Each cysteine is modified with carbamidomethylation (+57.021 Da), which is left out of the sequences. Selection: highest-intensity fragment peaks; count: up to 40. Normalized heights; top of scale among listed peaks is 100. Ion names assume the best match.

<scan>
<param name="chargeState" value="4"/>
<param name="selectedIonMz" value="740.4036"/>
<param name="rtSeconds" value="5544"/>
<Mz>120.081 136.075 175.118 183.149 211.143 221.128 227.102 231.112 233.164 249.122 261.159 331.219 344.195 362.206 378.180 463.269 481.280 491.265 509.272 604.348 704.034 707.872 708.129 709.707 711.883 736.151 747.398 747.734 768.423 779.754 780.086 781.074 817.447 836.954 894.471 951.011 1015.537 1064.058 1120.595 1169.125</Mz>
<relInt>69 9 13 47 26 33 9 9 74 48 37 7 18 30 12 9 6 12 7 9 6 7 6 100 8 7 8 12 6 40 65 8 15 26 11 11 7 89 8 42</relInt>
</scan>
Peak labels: 175.118 [y1] | 331.219 [y2] | 711.883 [y11^2+] | 768.423 [y12^2+] | 836.954 [y13^2+] | 894.471 [y14^2+] | 951.011 [y15^2+] | 1015.537 [y16^2+] | 1064.058 [y17^2+] | 709.707 [y17^3+] | 1120.595 [y18^2+] | 747.398 [y18^3+] | 1169.125 [y19^2+] | 779.754 [y19^3+] | 817.447 [y20^3+] | 261.159 [b2] | 362.206 [b3] | 509.272 [b4] | 344.195 [b3-H2O] | 491.265 [b4-H2O] | 604.348 [b5-H2O] | 233.164 [a2] | 481.280 [a4] | 736.151 [precursor-NH3^4+] | 183.149 [int. LP-CO] | 211.143 [int. LP] | 221.128 [int. FT-CO] | 227.102 [int. PE] | 231.112 [int. FT-H2O] | 249.122 [int. FT] | 120.081 [Imm-F] | 747.734 [y18^3+ isotope] | 780.086 [y19^3+ isotope]
Best match: LFTFLPLPEIDHIMQLHVKEPERR
Confidence: confident, 99%
Alternatives: none found
Modifications: none | Molecular formula: C137H216N36O35S | Theoretical neutral mass: 2957.5950 Da | Explained intensity: 94% | From protein: Tyrosine--tRNA ligase, mitochondrial (YARS2, Q9Y2Z4) | Protein positions: 320-343 | Protein's organism: Homo sapiens | Precursor neutral mass: 2957.585 Da | Order not fixed by the main ion series: L1-F2, M14-E22

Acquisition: Sample: Homo sapiens. Sample details: extract: whole proteome; method: triplex SILAC (light/medium/heavy), basic reversed-phase fractionation, Q Exactive; silac mix: light lenalidomide 1 uM, medium lenalidomide 10 uM, heavy DMSO; fraction: 14. Peptides were produced with trypsin as the protease. Fragmentation | HCD.